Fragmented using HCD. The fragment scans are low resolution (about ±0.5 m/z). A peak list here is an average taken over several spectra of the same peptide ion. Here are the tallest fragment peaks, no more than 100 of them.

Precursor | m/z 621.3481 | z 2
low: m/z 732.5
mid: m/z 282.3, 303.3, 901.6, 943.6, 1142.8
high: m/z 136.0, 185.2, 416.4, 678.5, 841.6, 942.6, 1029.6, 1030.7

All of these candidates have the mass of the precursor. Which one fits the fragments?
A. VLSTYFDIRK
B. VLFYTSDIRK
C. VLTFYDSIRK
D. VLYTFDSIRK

A, i.e. VLSTYFDIRK. Totals of matched b and y ions: 7 for A, 4 for B, 4 for C and 4 for D.

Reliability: very strong, 99%
Marked peaks: 1029.6: y8+ | 185.2: a2+ | 416.4: y3+ | 1030.7: y8+ isotope | 678.5: y5+ | 841.6: y6+ | 942.6: y7+ | 136.0: imm. Y | 943.6: y7+ isotope | 1142.8: y9+ | 303.3: y2+ | 282.3: b3-H2O+